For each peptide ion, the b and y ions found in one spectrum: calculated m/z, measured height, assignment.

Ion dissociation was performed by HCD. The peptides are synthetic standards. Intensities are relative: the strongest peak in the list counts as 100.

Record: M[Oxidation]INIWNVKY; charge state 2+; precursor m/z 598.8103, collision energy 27
[936.494,100] "y7" / [709.367,53] "y5" / [310.176,42] "y2" / [261.127,35] "b2" / [375.170,27] "b3"
[887.444,23] "b7" / [523.287,20] "y4" / [488.254,19] "b4" / [822.451,19] "y6" / [182.081,17] "y1"
[1049.578,12] "y8" / [409.245,10] "y3" / [674.333,7] "b5" / [788.376,7] "b6" / [1015.539,3] "b8"

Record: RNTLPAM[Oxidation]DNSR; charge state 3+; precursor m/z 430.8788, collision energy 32
[372.199,100] "b3" / [485.283,88] "b4" / [491.221,35] "y4" / [376.194,29] "y3" / [638.256,25] "y5"
[653.373,24] "b6" / [403.677,20] "y7^2+" / [709.293,19] "y6" / [806.346,17] "y7" / [271.151,15] "b2"
[175.119,9] "y1" / [460.219,8] "y8^2+" / [243.145,5] "b4^2+" / [262.151,5] "y2" / [291.672,4] "b5^2+"
[919.430,3] "y8" / [319.632,2] "y5^2+" / [567.764,2] "y10^2+" / [582.336,2] "b5" / [458.221,1] "b8^2+"

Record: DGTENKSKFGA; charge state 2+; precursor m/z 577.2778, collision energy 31
[519.764,100] "y10^2+" / [509.272,91] "y5" / [751.410,72] "y7" / [274.103,62] "b3" / [504.243,61] "b9^2+"
[491.254,60] "y9^2+" / [147.076,53] "y2" / [294.145,51] "y3" / [637.367,49] "y6" / [880.452,41] "y8"
[732.316,39] "b7" / [860.411,39] "b8" / [532.754,35] "b10^2+" / [376.208,32] "y7^2+" / [173.056,30] "b2"
[440.730,24] "y8^2+"

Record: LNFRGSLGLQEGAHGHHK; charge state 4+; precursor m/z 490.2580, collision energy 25
[615.647,100] "y17^3+" / [577.633,61] "y16^3+" / [585.792,40] "y11^2+" / [500.739,17] "y9^2+" / [557.281,12] "y10^2+"
[675.357,12] "b6" / [147.113,11] "y1" / [845.463,9] "b8" / [228.134,8] "b2" / [615.311,8] "y5"
[642.334,8] "y12^2+" / [371.856,6] "y10^3+" / [372.188,6] "y7^2+" / [436.710,6] "y8^2+" / [528.610,5] "y15^3+"
[284.172,4] "y2" / [604.640,4] "b17^3+" / [769.397,4] "b15^2+" / [308.159,3] "y5^2+" / [478.252,3] "y4"
[513.267,3] "b15^3+" / [743.370,3] "y7" / [788.441,3] "b7" / [872.412,3] "y8"

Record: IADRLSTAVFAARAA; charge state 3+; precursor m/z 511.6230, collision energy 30
[606.336,100] "y6" / [459.267,69] "y5" / [828.457,58] "b8" / [388.230,35] "y4" / [927.526,33] "b9"
[710.389,20] "y14^2+" / [705.404,17] "y7" / [303.672,13] "y6^2+" / [674.870,11] "y13^2+" / [757.420,11] "b7"
[414.732,5] "b8^2+" / [161.092,4] "y2" / [185.128,4] "b2" / [317.193,4] "y3" / [379.214,4] "b7^2+"
[656.373,4] "b6" / [569.341,3] "b5" / [617.357,3] "y12^2+" / [776.441,3] "y8" / [456.257,2] "b4"

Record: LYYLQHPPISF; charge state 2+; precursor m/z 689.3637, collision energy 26
[1101.573,100] "y9" / [277.155,83] "b2" / [560.308,69] "y5" / [253.118,66] "y2" / [938.509,40] "y8"
[1125.609,39] "b9" / [440.218,36] "b3" / [166.086,25] "y1" / [818.420,25] "b6" / [697.367,22] "y6"
[825.425,21] "y7" / [551.290,13] "y9^2+" / [563.308,12] "b9^2+" / [1264.636,11] "y10" / [606.824,10] "b10^2+"
[553.302,6] "b4" / [681.361,6] "b5" / [1012.525,6] "b8" / [1212.641,6] "b10" / [506.766,5] "b8^2+"
[632.822,5] "y10^2+" / [463.255,4] "y4" / [915.472,4] "b7" / [458.240,2] "b7^2+"

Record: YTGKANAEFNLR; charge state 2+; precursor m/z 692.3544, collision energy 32
[934.474,100] "y8" / [863.437,61] "y7" / [560.299,35] "y10^2+" / [1119.591,34] "y10" / [749.394,24] "y6"
[610.823,23] "y11^2+" / [549.314,19] "y4" / [678.357,19] "y5" / [531.788,18] "y9^2+" / [175.119,13] "y1"
[521.272,11] "b5" / [265.118,10] "b2" / [1062.569,8] "y9" / [450.235,7] "b4" / [402.246,6] "y3"
[432.222,4] "y7^2+" / [288.203,3] "y2" / [635.315,3] "b6" / [1096.506,3] "b10" / [1220.638,3] "y11"
[706.352,2] "b7" / [835.394,2] "b8"

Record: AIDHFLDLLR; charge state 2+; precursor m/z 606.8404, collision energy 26
[514.780,100] "y8^2+" / [457.266,77] "y7^2+" / [401.287,34] "y3" / [776.466,22] "y6" / [437.214,21] "b4"
[629.398,21] "y5" / [175.119,18] "y1" / [185.128,13] "b2" / [584.283,13] "b5" / [1028.552,13] "y8"
[516.314,12] "y4" / [571.322,12] "y9^2+" / [812.394,9] "b7" / [300.155,7] "b3" / [913.525,6] "y7"
[288.203,5] "y2" / [697.367,3] "b6" / [925.478,3] "b8" / [1038.562,2] "b9"

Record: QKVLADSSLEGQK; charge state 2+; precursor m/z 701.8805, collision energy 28
[1047.532,100] "y10" / [934.448,87] "y9" / [1146.600,83] "y11" / [863.411,53] "y8" / [356.229,47] "b3"
[748.384,33] "y7" / [332.193,23] "y3" / [147.113,13] "y1" / [257.161,13] "b2" / [461.235,13] "y4"
[637.851,13] "y12^2+" / [469.313,10] "b4" / [661.352,10] "y6" / [574.320,7] "y5"

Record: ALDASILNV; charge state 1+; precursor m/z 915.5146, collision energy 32
[300.155,100] "b3" / [458.225,99] "b5" / [571.309,49] "b6" / [371.193,48] "b4" / [185.128,25] "b2"
[232.129,25] "y2" / [345.213,11] "y3" / [684.393,11] "b7" / [458.297,4] "y4" / [798.436,4] "b8"

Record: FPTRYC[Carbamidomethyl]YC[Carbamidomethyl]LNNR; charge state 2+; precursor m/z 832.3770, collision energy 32
[1162.477,100] "y8" / [175.119,64] "y1" / [999.414,55] "y7" / [1489.635,47] "b11" / [839.383,42] "y6"
[1375.592,38] "b10" / [676.320,33] "y5" / [758.843,29] "y11^2+" / [1261.549,28] "b9" / [988.435,27] "b7"
[1148.465,25] "b8" / [502.277,21] "b4" / [825.371,20] "b6" / [289.162,19] "y2" / [245.128,18] "b2"
[403.205,15] "y3" / [516.289,15] "y4" / [659.793,12] "y9^2+" / [665.341,10] "b5"

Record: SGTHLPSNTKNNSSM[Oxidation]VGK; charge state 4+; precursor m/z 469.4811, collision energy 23
[537.270,100] "y5" / [460.558,97] "y13^3+" / [598.290,77] "y11^2+" / [596.628,73] "y17^3+" / [450.238,70] "y4"
[626.307,67] "b12^2+" / [690.333,67] "y13^2+" / [496.251,57] "b5" / [541.269,57] "y10^2+" / [577.621,43] "y16^3+"
[641.806,40] "y12^2+" / [383.167,37] "b4" / [303.203,30] "y3" / [204.134,23] "y2" / [624.302,23] "y6"
[248.629,20] "b5^2+" / [669.823,20] "b13^2+" / [446.885,17] "b13^3+" / [490.745,17] "y9^2+" / [145.061,13] "b2"
[297.156,13] "b6^2+" / [312.655,13] "y6^2+" / [417.874,13] "b12^3+" / [147.113,10] "y1" / [269.139,10] "y5^2+"
[340.672,10] "b7^2+" / [498.252,10] "y14^3+" / [680.336,10] "b7" / [225.623,7] "y4^2+" / [397.693,7] "b8^2+"
[448.217,7] "b9^2+" / [512.265,7] "b10^2+" / [543.939,7] "y15^3+" / [557.930,7] "b16^3+" / [569.286,7] "b11^2+"
[576.937,7] "b17^3+" / [713.339,7] "b14^2+" / [738.345,7] "y7" / [746.875,7] "y14^2+" / [786.857,7] "b15^2+"
[794.379,7] "b8" / [852.388,7] "y8" / [524.907,3] "b15^3+" / [593.304,3] "b6"

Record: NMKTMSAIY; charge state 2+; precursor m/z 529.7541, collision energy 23
[764.343,100] "b7" / [182.081,80] "y1" / [877.427,61] "b8" / [295.165,15] "y2" / [382.675,14] "b7^2+"
[813.417,10] "y7" / [439.217,7] "b8^2+" / [693.306,5] "b6" / [246.091,3] "b2" / [606.274,3] "b5"
[475.233,1] "b4"